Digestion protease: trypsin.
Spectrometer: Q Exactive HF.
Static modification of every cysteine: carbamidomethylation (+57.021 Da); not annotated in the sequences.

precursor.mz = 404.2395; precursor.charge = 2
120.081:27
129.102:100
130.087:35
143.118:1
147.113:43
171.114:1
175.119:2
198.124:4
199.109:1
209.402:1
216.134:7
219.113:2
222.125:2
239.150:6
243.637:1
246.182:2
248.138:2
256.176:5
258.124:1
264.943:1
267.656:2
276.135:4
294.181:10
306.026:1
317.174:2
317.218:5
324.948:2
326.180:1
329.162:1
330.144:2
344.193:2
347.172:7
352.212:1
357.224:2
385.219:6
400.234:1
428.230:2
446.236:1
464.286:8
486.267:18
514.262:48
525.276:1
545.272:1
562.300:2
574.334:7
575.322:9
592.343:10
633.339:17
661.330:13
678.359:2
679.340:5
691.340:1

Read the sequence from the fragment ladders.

The precursor appears at m/z 404.2395 with charge 2+; its neutral mass is 806.464 Da.

y ions: C-terminus first, starting mass water plus a proton (19.018):
y1 147.113: +128.095 = K
y2 246.182: +99.069 = V
y3 317.218: +71.036 = A
y4 464.286: +147.068 = F
y5 592.343: +128.057 = Q
Going from the last y ion to the whole peptide (MH+): 215.13 = a mass that would fit K + S

b ladder, read from the N-terminal end, beginning with a proton (1.007):
b2 216.134: +215.127 = a mass that would fit K + S
b3 344.193: +128.059 = Q
b5 562.300: +218.107 = a mass that would fit A + F
Interval from the last b ion to the full peptide (MH+ less H2O): 227.16 = a mass that would fit K + V

Reading, N- to C-terminus: (215.127 Da)QFAVK (unresolved stretches are given as masses).

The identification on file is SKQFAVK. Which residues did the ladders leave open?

- SK: calculated 215.127, observed 215.127
The whole peptide comes to 806.465 Da, against 806.464 measured.

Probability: 0.99
Assignments:
  120.081 imm(F)
  129.102 y1-H2O
  130.087 y1-NH3
  147.113 y1
  198.124 b2-H2O
  199.109 b2-NH3
  216.134 b2
  246.182 y2
  317.218 y3
  326.180 b3-H2O
  344.193 b3
  347.172 int. QFA
  352.212 y6-NH3 2+
  464.286 y4
  545.272 b5-NH3
  562.300 b5
  575.322 y5-NH3
  592.343 y5